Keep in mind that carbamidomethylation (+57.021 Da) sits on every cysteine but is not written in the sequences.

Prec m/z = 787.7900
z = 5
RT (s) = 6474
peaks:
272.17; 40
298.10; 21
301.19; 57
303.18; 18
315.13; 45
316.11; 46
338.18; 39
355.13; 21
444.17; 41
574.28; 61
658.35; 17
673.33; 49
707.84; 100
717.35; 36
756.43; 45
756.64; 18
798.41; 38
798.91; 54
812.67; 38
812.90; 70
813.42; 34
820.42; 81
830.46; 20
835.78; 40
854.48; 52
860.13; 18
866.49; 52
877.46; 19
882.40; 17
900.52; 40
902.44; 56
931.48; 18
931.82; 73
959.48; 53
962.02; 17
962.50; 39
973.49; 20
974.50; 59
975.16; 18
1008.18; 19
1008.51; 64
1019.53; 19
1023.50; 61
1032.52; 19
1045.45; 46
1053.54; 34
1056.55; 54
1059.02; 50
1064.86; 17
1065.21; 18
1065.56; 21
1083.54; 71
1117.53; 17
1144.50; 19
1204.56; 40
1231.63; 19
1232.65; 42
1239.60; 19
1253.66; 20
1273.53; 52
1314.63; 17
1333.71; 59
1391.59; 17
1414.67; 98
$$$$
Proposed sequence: DEAQNEGPATESEAPLKEDGLLPKPLSSGGEEEEKPR as its M+1 isotope
Confidence: very likely, 85%
Mods: none | Formula: C165H265N45O66 | Explained intensity: 33% | Bond coverage: 14 of 36 | Species: Homo sapiens | Neutral mass: 3933.914 Da (M+1 peak)
Marked peaks:
272.17: y_2
298.10: b_3-H2O
316.11: b_3
444.17: b_4
658.35: y_5
707.84: y_13++
820.42: y_15++
835.78: y_23+++
931.48: y_26+++
931.82: y_26+++ M+1
962.02: y_18++
974.50: y_27+++
1008.18: y_28+++
1008.51: y_28+++ M+1
1019.53: y_19++
1117.53: y_10
1204.56: y_11
1414.67: y_13

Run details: The sample was prepared from Homo sapiens. Sample details: material: colon mucosa biopsy (sigmoid); clinical group: healthy control; method: nanoLC C18, Q Exactive Plus, positive DDA, label-free. The protease used was trypsin. MS/MS fragmentation: HCD.